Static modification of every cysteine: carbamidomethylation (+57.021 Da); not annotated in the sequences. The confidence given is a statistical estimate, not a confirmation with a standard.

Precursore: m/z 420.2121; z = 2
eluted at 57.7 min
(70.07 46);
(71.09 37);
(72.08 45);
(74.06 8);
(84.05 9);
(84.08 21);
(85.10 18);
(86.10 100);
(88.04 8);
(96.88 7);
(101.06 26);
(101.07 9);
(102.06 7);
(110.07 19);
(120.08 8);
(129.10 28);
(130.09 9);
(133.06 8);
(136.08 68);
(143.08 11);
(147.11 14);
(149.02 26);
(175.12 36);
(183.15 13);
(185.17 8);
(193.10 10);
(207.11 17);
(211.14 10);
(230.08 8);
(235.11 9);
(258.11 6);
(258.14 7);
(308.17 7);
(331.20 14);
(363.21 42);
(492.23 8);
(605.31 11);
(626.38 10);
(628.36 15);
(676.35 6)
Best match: YAITDEK (confidence 98%)
Chemical formula: C37H58N8O14 | Bond coverage: 4 of 6 | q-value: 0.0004 | Organism: Saccharomyces cerevisiae | Observed mass: 838.410 Da
Ion assignments: 147.11: y1, 492.23: y4, 605.31: y5, 676.35: y6, 235.11: b2, 129.10: y1-H2O, 130.09: y1-NH3, 258.14: y2-H2O, 207.11: a2, 74.06: T immonium, 84.05: E-H2O immonium, 84.08: K-NH3 immonium, 86.10: L/I immonium, 88.04: D immonium, 102.06: E immonium, 136.08: Y immonium

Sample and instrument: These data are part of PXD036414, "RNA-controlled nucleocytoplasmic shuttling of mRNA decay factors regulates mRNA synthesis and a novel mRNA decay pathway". The sample was prepared from Saccharomyces cerevisiae. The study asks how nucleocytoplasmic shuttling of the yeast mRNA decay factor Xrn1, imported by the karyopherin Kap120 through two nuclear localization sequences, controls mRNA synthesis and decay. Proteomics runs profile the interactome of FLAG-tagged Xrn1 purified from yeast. The sample: treatment: anti-FLAG pull-down (bait Xrn1-FLAG); extract: SDS-PAGE in-gel tryptic digest. Digestion: trypsin. The fragmentation method was HCD, and the measurements were made on Q Exactive.